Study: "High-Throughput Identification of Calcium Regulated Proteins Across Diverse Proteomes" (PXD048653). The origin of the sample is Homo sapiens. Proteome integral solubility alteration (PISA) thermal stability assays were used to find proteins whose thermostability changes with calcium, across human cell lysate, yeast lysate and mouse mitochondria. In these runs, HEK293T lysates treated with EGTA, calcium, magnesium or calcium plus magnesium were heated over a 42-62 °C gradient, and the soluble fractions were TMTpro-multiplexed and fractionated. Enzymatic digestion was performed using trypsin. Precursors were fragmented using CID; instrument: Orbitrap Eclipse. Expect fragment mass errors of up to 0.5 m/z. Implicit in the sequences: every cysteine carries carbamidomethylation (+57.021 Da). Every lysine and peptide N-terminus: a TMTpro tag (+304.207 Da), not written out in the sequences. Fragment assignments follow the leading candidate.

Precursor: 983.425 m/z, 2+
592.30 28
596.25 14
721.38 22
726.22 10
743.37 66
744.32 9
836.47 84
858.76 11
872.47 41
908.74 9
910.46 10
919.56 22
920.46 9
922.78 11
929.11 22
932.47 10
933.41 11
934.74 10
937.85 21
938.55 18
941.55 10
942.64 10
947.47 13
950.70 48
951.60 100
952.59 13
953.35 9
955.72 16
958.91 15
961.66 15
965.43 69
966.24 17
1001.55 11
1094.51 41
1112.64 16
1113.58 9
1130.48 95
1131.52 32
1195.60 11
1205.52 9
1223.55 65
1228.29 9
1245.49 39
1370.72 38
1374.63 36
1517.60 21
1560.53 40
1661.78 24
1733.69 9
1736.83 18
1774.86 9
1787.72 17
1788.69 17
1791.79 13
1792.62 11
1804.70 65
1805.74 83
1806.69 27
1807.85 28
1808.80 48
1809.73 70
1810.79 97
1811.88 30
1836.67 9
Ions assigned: y4 596.25; y5 743.37; y6 872.47; y7 1001.55; y8 1130.48; y9 1245.49; y10 1374.63; y12 1560.53; b3 592.30; b4 721.38; b5 836.47; b6 965.43; b7 1094.51; b8 1223.55; b9 1370.72; b10 1517.60; b12 1791.79; b6-H2O 947.47; b8-H2O 1205.52; a8 1195.60; y5 13C 744.32; b6 13C 966.24; y8 13C 1131.52; b12 13C 1792.62
Call: TGEEDEEEFFCNR
Chance of being right: 0.99
Calculated monoisotopic mass: 1964.8383 Da
Cleavages seen: 10 of 12
From protein: E3 SUMO-protein ligase RanBP2 (RANBP2, P49792)
Protein positions: 1186-1198
Residues whose order the peaks leave open: G2-E3, C11-N12